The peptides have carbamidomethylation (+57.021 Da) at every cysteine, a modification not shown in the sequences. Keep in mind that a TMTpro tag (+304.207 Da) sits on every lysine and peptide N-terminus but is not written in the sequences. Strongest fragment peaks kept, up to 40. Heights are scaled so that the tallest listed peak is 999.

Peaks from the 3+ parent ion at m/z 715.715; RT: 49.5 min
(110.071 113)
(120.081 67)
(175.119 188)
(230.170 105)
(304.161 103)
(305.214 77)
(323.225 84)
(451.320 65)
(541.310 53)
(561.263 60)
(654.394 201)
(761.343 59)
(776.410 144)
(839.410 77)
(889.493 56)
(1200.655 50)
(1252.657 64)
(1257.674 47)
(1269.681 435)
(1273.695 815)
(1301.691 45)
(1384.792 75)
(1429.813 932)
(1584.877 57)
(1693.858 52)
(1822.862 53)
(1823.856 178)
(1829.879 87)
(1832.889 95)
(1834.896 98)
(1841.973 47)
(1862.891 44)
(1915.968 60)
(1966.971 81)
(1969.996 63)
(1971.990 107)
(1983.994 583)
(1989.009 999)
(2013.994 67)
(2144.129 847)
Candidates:
  FEEEIKAEQEER - fairly high
PTMs: only the fixed ones
Formula: C81[13C]14H151N19[15N]4O32
Bonds covered: 6 of 11
Interpreted peaks:
  120.08 imm F
  175.12 y1+
  304.16 y2+
  305.21 cleaved tag
  561.26 y4+
  761.34 y6+
  839.41 b4+
  1384.79 b6+
  1584.88 b8+
  1693.86 y11+
  1841.97 b10+

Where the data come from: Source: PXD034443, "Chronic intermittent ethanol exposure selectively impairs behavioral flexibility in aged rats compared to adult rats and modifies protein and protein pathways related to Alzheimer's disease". Biological source: Rattus norvegicus. The sample: material: hippocampus; time: young adult (8 weeks old at start); tmt mix: ethanol gavage and water gavage rats; fraction: 15. The digesting enzyme was trypsin. Spectrometer: Q Exactive HF.